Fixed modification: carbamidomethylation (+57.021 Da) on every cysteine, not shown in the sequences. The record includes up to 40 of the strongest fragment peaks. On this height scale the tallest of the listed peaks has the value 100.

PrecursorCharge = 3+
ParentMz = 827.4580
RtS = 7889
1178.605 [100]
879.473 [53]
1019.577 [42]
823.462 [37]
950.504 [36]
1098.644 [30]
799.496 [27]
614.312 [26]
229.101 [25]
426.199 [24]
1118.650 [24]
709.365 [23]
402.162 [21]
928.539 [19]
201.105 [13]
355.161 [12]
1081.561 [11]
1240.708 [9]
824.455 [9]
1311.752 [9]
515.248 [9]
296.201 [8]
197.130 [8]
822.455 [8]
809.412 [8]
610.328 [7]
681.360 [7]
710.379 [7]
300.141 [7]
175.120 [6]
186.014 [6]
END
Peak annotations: y1 +R = 175.120, y6 = 709.365, y7 +I = 822.455, y8 +G = 879.473, y9 +A = 950.504, y10 +M = 1081.561, y11 +P = 1178.605, b8 = 823.462, b10 +PV = 1019.577, b11 +V = 1118.650, VP internal = 197.130, PM-CO internal = 201.105, PM internal = 229.101, VPV internal = 296.201, APM internal = 300.141
Putative peptide: IGPIDLDVPVVLAPMAGITNTAFR (90%)
Modifications: none | Backbone bonds with an ion: 10 of 23

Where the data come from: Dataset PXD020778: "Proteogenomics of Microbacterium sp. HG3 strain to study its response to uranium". The analysed material came from Microbacterium sp. Conditions of this sample: strain: HG3. Digestion was done with trypsin. Recorded on Q Exactive HF.